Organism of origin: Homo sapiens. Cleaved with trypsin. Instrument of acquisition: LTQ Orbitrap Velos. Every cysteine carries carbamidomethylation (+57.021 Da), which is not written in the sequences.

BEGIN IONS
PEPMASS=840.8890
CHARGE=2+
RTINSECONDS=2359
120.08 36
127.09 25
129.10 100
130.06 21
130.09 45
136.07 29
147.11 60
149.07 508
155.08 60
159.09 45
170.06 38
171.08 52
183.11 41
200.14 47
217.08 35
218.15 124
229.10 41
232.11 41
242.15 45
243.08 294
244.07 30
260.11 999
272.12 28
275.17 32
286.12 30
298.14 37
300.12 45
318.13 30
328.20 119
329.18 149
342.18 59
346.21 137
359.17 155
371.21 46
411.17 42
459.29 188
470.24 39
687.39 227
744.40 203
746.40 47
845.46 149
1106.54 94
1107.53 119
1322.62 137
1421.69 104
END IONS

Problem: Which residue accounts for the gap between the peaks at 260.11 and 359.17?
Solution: The two peaks differ by 99.06; this matches valine (V), residue mass 99.07.

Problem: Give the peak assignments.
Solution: [(127.09, "int. GP-CO"), (129.10, "y1-H2O+"), (130.09, "y1-NH3+"), (147.11, "y1+"), (155.08, "int. GP"), (200.14, "y2-H2O+"), (217.08, "int. SE"), (218.15, "y2+"), (229.10, "int. PM"), (232.11, "a2+"), (242.15, "int. LQ"), (243.08, "b2-NH3+"), (260.11, "b2+"), (286.12, "int. GPM"), (300.12, "int. SET-H2O"), (318.13, "int. SET"), (328.20, "y3-H2O+"), (329.18, "y3-NH3+"), (342.18, "int. PML"), (346.21, "y3+"), (359.17, "b3+"), (459.29, "y4+"), (470.24, "int. PMLQ"), (687.39, "y6+"), (744.40, "y7+"), (845.46, "y8+"), (1106.54, "y10+"), (1107.53, "y10+ 13C"), (1322.62, "y12+"), (1421.69, "y13+")]

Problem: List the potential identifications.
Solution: MQVSETCTGPMLQAK 99%

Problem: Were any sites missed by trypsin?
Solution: None present.